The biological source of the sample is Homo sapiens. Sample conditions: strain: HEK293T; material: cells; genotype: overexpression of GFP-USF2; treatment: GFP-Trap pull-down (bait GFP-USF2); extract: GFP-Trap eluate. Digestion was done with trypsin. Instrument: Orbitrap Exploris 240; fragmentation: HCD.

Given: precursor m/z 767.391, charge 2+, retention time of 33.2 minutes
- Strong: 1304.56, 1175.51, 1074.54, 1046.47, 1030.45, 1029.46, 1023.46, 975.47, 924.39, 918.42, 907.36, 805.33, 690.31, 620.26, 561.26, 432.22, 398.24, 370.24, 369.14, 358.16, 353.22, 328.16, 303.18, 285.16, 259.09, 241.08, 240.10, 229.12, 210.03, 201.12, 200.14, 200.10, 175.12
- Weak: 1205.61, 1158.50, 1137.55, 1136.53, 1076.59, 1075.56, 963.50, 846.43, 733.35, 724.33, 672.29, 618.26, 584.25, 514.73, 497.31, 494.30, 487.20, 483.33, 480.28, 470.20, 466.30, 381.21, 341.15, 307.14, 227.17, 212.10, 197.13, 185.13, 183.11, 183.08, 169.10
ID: IGNLLVPNENYC[Carbamidomethyl]K (prob. 99%)
Mods: carbamidomethylation on C12; Elemental formula: C67H108N18O21S; Explained intensity: 25%; Bonds covered: 7 of 12; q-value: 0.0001; Neutral mass: 1532.767 Da; Residues the ladder does not order: I1-N3, P7-E9, C12-K13
Assigned peaks:
924.39	y7
285.16	b3
1023.46	y8
398.24	b4
907.36	y7-NH3
370.24	a4
381.21	b4-NH3
307.14	y2
1136.53	y9
584.25	y4
470.20	y3
494.30	b5-NH3
341.15	PNE internal